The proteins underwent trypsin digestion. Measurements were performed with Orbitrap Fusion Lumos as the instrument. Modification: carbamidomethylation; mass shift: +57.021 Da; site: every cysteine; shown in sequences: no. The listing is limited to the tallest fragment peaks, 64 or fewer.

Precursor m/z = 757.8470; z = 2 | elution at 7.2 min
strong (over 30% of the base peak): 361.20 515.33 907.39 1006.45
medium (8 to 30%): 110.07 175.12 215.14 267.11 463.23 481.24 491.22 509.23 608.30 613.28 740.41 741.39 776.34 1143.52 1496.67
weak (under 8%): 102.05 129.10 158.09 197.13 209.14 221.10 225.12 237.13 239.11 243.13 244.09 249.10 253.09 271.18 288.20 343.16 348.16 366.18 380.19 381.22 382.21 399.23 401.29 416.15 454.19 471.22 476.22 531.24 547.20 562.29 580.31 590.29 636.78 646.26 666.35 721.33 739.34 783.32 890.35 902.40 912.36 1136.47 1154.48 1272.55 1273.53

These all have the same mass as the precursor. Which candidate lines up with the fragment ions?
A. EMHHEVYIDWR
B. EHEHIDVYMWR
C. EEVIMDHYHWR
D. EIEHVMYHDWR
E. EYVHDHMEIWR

EIEHVMYHDWR, candidate D.

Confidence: confident
Ions assigned:
* 102.05 = a1+
* 110.07 = imm. H
* 158.09 = y1-NH3+
* 175.12 = y1+
* 209.14 = int. HV-CO
* 215.14 = a2+
* 225.12 = b2-H2O+
* 237.13 = int. HV
* 239.11 = int. EH-CO
* 243.13 = b2+
* 249.10 = int. EH-H2O
* 253.09 = int. HD
* 267.11 = int. EH
* 348.16 = int. EHV-H2O
* 361.20 = y2+
* 366.18 = int. EHV
* 380.19 = int. IEH
* 416.15 = int. YHD
* 454.19 = y6++
* 476.22 = y3+
* 481.24 = a4+
* 491.22 = b4-H2O+
* 509.23 = b4+
* 531.24 = int. HVMY
* 547.20 = int. MYHD
* 580.31 = a5+
* 590.29 = b5-H2O+
* 608.30 = b5+
* 613.28 = y4+
* 636.78 = y9++
* 721.33 = b6-H2O+
* 739.34 = b6+
* 776.34 = y5+
* 890.35 = y6-NH3+
* 902.40 = b7+
* 907.39 = y6+
* 1006.45 = y7+
* 1136.47 = b9-H2O+
* 1143.52 = y8+
* 1154.48 = b9+
* 1272.55 = y9+